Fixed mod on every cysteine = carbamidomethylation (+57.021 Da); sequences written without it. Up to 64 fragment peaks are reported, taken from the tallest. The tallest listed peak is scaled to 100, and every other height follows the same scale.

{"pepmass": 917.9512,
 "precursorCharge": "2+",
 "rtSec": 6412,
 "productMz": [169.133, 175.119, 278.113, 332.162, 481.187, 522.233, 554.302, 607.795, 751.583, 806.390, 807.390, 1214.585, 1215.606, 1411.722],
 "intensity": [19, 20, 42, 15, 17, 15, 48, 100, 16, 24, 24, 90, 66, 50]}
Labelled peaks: [(607.80, "y10^2+"), (1214.59, "y10"), (554.30, "y4"), (278.11, "b3"), (807.39, "y6 13C"), (806.39, "y6"), (175.12, "y1"), (522.23, "b5")]
Putative peptide: GGYFPVPPVDHDHEIR
Reliability: 90%
Other candidates: n/a
PTMs: none | Molecular formula: C84H119N23O24 | Precursor mass error: +4.4 ppm | Intensity explained: 67% | Backbone bonds with an ion: 6 of 15 | From protein: Glutamine synthetase (glnA, Q9HU65) | Organism: Pseudomonas aeruginosa | Observed mass: 1833.888 Da

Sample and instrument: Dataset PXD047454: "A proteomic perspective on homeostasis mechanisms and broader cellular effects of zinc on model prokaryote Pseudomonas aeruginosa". Sample origin: Pseudomonas aeruginosa PAO1. The peptides come from proteins digested with trypsin. Mass spectrometer: Q Exactive.